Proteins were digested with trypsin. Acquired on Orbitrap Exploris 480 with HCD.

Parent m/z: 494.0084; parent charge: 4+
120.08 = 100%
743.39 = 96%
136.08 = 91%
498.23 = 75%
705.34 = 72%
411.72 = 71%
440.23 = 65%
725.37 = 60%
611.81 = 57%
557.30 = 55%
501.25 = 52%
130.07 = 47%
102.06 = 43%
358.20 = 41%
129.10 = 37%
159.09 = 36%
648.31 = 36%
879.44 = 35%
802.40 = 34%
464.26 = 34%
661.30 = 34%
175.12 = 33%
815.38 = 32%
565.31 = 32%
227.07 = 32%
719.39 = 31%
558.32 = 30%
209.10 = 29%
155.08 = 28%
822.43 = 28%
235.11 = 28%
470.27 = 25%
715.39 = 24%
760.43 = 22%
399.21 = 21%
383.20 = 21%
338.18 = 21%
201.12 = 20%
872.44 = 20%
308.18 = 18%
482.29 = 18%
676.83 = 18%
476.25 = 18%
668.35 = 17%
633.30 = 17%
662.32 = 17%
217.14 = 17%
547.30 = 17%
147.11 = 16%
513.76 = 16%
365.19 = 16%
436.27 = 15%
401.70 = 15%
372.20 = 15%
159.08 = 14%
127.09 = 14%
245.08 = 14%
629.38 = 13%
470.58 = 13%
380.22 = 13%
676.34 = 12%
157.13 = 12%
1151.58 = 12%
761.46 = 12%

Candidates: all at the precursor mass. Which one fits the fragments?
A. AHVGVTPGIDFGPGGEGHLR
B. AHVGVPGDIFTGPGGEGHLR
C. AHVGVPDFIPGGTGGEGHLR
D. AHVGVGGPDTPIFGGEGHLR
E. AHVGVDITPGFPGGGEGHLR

Answer: A

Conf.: 99%
Peak identities: 175.12 -> y1 | 482.29 -> y4 | 668.35 -> y6 | 725.37 -> y7 | 822.43 -> y8 | 411.72 -> y8++ | 879.44 -> y9 | 440.23 -> y9++ | 513.76 -> y10++ | 209.10 -> b2 | 308.18 -> b3 | 365.19 -> b4 | 464.26 -> b5 | 565.31 -> b6 | 719.39 -> b8 | 1151.58 -> b12 | 547.30 -> b6-H2O | 436.27 -> a5 | 383.20 -> int(PGID) | 102.06 -> immonium E | 120.08 -> immonium F